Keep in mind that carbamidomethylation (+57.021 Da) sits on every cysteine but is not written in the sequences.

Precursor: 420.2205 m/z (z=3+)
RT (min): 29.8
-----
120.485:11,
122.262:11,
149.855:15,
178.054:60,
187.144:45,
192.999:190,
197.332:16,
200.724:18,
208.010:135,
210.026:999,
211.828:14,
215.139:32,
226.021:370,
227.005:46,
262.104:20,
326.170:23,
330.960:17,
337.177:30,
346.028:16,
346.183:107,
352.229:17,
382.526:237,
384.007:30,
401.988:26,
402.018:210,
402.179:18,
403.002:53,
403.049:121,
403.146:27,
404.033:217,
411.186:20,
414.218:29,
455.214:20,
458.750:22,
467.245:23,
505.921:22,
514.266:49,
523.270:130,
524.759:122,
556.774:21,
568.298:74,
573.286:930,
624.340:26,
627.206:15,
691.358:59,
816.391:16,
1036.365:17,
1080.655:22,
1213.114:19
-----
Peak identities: y5 = 691.358, y5²⁺ = 346.183, y7²⁺ +IE = 467.245, y8²⁺ +D = 524.759, y9²⁺ +P = 573.286, y9³⁺ = 382.526, b3 +IPD = 326.170, b5 +IE = 568.298, b9²⁺ = 556.774, precursor-H2O³⁺ = 414.218, int. PDIE = 455.214
Possible identities:
1. IPDIEPYFHK: 98%
Explained intensity: 35%

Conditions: The sample material stems from Staphylococcus aureus. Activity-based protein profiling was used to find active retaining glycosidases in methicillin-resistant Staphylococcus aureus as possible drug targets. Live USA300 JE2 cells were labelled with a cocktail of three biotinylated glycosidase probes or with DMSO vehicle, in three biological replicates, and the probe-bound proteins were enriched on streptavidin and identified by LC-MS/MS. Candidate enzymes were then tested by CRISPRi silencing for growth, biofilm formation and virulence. Conditions of this sample: strain: USA300 JE2; material: cells; medium: tryptic soy agar with 100 mM MgCl2; time: 24 h growth; extract: streptavidin enrichment of probe-labelled proteins. Digested with trypsin. MS/MS on LTQ Orbitrap, fragmentation by CID.